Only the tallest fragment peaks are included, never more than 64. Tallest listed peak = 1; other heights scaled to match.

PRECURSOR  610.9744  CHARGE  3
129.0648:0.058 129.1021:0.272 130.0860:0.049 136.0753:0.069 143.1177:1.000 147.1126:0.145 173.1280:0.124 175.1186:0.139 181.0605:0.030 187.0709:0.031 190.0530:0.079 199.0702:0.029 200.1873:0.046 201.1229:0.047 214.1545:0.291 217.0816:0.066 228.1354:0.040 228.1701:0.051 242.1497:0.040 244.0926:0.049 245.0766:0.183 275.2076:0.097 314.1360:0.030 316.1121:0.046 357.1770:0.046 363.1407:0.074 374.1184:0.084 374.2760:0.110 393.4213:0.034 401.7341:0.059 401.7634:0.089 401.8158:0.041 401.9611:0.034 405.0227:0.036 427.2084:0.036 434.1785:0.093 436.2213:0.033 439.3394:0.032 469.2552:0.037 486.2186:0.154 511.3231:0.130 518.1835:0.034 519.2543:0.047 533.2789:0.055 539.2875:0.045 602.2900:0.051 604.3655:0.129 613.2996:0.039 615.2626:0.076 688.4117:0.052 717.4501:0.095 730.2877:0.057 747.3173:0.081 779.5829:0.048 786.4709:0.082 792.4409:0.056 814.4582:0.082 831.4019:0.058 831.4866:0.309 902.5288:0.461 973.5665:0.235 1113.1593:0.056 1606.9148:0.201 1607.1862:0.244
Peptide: (+57.02)-LADEEDQAANLTEVKK
Match confidence: 0.75
Other candidates: anything else 0.25
Peaks accounted for:
y1-H2O 129.1021
y1-NH3 130.0860
a1 143.1177
y1 147.1126
int(AD) 187.0709
a2 214.1545
int(DE-CO) 217.0816
int(NL) 228.1354
int(VK) 228.1701
b2 242.1497
int(DQ) 244.0926
int(DE) 245.0766
y2 275.2076
int(ADE) 316.1121
b3 357.1770
int(DEE) 374.1184
y3 374.2760
b4 486.2186
y5 604.3655
b5 615.2626
y6 717.4501
b6 730.2877
y7-NH3 814.4582
y7 831.4866
y8 902.5288
y9 973.5665

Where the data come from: The sample originates from Schistosoma mansoni. Conditions of this sample: material: esophageal fragment of adult worm; time: adult, 45 days after mouse infection. Digestion enzyme: trypsin. These spectra were measured on Q Exactive HF.